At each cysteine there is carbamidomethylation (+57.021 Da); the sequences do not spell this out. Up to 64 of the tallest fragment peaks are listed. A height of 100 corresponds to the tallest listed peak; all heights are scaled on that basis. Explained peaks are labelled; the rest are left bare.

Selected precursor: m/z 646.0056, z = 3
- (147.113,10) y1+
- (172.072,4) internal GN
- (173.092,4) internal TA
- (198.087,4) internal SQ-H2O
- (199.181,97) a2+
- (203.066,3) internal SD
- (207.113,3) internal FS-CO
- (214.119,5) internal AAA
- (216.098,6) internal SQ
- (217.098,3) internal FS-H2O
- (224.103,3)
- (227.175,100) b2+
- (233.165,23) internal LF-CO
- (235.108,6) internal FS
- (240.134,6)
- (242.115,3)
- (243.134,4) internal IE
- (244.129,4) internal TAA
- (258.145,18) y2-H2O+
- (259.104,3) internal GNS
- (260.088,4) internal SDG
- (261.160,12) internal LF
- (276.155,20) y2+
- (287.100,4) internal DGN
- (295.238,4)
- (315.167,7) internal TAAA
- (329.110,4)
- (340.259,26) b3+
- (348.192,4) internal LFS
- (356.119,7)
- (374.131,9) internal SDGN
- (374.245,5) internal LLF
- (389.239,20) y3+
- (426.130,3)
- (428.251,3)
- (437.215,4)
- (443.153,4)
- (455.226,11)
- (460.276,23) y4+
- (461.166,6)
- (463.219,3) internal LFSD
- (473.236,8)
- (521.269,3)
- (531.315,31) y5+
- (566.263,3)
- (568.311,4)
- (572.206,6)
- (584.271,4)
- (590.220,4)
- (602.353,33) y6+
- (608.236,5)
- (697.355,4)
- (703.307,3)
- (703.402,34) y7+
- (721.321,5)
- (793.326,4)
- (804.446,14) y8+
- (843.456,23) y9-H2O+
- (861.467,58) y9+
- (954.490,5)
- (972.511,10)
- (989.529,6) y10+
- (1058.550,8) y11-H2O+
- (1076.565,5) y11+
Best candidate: LLLFSDGNSQGTTAAAIEK
How sure: 99%
Could also be: none
Formula: C84H138N22O30 | Calculated mass: 1934.9949 Da | Mass error: +0.0 ppm | Matched intensity: 84% | Cleavages seen: 13 of 18 | Observed mass: 1934.995 Da

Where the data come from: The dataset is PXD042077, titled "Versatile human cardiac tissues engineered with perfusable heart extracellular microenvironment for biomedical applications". Source organism: Sus scrofa domesticus. Recorded for this sample: material: decellularized heart extracellular matrix hydrogel. The proteins underwent trypsin digestion. The instrument in this experiment was Q Exactive HF; ions were fragmented by HCD.